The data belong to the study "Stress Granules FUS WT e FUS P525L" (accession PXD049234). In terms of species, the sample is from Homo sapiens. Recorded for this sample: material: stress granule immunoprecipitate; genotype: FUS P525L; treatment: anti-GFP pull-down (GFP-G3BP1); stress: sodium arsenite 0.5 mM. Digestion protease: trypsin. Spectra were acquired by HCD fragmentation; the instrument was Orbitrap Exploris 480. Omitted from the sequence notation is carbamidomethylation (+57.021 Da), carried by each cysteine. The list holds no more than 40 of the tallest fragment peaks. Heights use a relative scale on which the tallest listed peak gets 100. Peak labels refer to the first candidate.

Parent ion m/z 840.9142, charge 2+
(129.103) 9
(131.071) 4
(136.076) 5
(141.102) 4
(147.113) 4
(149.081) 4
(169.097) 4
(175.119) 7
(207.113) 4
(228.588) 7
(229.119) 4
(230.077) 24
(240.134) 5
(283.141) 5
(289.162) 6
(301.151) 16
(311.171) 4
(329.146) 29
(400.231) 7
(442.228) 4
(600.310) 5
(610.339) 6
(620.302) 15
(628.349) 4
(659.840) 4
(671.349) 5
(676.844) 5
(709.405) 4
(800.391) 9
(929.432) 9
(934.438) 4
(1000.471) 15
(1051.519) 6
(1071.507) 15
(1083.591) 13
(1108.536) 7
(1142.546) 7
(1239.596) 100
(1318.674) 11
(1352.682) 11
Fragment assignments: y1 = 175.119; y4 = 400.231; y6 = 600.310; y7 = 671.349; y8 = 800.391; y9 = 929.432; y10 = 1000.471; y11 = 1071.507; y12 = 1142.546; y13 = 1239.596; y13++ = 620.302; y14 = 1352.682; y14++ = 676.844; b3 = 230.077; b4 = 329.146; b5 = 442.228; a4 = 301.151; internal PA-CO = 141.102; internal PA = 169.097; internal PAA = 240.134; internal PAAA = 311.171
Sequence: DGGVLPAAAEEAAEGPAR (0.99)
Molecular formula: C70H113N21O27 | Theoretical neutral mass: 1679.8115 Da | Mass error: +1.4 ppm | Share of listed intensity explained: 74% | Cleavages seen: 12 of 17 | From protein: Rho guanine nucleotide exchange factor 17 (ARHGEF17, Q96PE2) | Position in protein: 103-120 | Organism: Homo sapiens | Neutral mass: 1679.814 Da | Order not fixed by the main ion series: D1-G3, A13-E14, G15-A17